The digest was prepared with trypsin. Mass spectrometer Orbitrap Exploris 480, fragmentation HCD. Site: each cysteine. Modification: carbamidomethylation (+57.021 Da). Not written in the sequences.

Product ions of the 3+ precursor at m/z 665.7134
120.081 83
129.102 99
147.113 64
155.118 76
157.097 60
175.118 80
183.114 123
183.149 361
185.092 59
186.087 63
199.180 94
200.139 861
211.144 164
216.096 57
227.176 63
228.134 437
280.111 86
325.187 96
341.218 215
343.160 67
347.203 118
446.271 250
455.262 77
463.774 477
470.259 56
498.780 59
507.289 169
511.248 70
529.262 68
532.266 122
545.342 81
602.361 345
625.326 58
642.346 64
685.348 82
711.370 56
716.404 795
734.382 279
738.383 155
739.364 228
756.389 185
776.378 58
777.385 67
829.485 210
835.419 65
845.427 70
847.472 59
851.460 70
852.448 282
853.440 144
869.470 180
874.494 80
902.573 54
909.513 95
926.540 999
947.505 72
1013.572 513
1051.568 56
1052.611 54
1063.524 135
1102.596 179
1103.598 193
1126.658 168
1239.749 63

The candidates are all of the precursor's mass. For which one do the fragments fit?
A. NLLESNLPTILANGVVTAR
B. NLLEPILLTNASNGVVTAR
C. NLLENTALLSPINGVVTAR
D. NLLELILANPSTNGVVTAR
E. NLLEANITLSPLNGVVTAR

NLLENTALLSPINGVVTAR, choice C. Count of matched b and y ions: 9 for A, 9 for B, 19 for C, 9 for D and 16 for E.

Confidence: 0.99
Assigned peaks: 926.540 = y9, 200.139 = a2, 716.404 = y7, 1013.572 = y10, 463.774 = y9++, 228.134 = b2, 183.149 = int(PI-CO), 602.361 = y6, 852.448 = b8-NH3, 446.271 = y4, 739.364 = b7-NH3, 341.218 = b3, 829.485 = y8, 756.389 = b7, 869.470 = b8, 507.289 = y10++, 1126.658 = y11, 211.144 = int(PI), 738.383 = b7-H2O, 347.203 = y3, 129.102 = int(GV-CO), 325.187 = int(PIN), 909.513 = y9-NH3, 199.180 = int(LL-CO), 685.348 = b6, 545.342 = y5, 175.118 = y1, 455.262 = y9-NH3++, 851.460 = b8-H2O, 1239.749 = y12, 227.176 = int(LL), 157.097 = int(GV), 185.092 = int(SP), 498.780 = y10-NH3++, 216.096 = int(NT), 1051.568 = b10-H2O, 470.259 = b4